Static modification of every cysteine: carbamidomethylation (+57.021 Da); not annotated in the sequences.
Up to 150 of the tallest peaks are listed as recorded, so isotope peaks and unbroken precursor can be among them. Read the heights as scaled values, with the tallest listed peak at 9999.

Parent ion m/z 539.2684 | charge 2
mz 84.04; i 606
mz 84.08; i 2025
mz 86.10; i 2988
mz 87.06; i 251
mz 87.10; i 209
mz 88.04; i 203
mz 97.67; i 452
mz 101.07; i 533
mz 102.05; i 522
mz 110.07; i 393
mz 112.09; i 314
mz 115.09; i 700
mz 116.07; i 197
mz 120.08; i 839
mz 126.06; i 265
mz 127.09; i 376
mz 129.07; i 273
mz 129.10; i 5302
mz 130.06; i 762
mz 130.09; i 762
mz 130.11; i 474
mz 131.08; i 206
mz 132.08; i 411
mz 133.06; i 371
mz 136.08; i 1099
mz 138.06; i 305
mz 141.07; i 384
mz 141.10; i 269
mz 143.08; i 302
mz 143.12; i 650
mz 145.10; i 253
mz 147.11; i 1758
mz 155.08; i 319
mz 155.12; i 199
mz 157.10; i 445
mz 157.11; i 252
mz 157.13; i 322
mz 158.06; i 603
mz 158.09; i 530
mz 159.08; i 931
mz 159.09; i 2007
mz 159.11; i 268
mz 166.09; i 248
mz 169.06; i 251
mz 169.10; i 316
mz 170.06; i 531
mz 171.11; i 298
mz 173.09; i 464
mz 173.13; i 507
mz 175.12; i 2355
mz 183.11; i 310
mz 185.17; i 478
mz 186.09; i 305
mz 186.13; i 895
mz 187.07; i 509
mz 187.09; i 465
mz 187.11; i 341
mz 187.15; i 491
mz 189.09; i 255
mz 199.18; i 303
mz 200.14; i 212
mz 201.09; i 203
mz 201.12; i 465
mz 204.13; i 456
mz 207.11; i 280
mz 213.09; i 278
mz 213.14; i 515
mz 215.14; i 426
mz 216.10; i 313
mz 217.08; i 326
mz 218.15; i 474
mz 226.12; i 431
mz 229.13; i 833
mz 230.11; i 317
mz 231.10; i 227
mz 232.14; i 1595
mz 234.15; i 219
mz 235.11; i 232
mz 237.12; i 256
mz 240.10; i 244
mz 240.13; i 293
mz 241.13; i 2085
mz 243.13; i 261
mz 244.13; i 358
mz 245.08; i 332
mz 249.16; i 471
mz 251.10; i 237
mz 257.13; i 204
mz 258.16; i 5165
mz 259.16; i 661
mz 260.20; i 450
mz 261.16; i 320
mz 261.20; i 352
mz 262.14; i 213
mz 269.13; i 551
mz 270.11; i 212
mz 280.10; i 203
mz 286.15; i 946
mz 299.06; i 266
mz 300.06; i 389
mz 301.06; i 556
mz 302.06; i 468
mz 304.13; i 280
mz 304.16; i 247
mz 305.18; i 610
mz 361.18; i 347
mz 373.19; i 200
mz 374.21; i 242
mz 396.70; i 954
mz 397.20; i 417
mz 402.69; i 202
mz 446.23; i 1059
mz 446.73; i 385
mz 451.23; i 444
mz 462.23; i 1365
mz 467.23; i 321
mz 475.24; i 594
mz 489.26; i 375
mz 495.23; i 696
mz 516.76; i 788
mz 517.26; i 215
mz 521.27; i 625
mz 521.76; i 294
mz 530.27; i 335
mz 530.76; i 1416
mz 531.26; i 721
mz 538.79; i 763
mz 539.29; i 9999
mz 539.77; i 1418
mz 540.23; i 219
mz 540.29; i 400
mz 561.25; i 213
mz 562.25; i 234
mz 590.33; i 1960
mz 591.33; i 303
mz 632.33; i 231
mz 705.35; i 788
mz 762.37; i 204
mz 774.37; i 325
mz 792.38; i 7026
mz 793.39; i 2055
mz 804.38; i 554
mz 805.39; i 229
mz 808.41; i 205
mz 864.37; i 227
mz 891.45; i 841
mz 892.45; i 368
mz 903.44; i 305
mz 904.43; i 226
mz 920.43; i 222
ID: WVSN[Deamidated]KTEGR - 0.99
Modified residues: deamidation on N4; Formula: C46H72N14O16; Monoisotopic mass: 1076.5251 Da; Explained intensity: 36%; Backbone bonds with an ion: 8 of 8; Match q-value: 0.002; Protein's organism: Homo sapiens; Neutral mass: 1076.522 Da
Fragment annotation: 84.04 E-H2O immonium, 84.08 K-NH3 immonium, 102.05 E immonium, 112.09 R-NH3 immonium, 157.11 y1-H2O, 158.09 y1-NH3, 159.09 W immonium, 175.12 y1, 232.14 y2, 258.16 a2, 259.16 a2 iso1, 286.15 b2, 361.18 y3, 373.19 b3, 396.70 y7^2, 397.20 y7^2 iso1, 446.23 y8^2, 446.73 y8^2 iso1, 462.23 y4, 530.27 p-H2O^2, 530.76 p-NH3^2, 531.26 p-NH3^2 iso1, 590.33 y5, 591.33 y5 iso1, 705.35 y6, 774.37 y7-H2O, 792.38 y7, 793.39 y7 iso1, 891.45 y8

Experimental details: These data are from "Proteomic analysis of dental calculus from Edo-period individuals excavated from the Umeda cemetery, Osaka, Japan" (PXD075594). This one is from Homo sapiens. Recorded for this sample: material: dental calculus (archaeological). For digestion, trypsin was used. Acquisition details: instrument Q Exactive Plus, fragmentation HCD.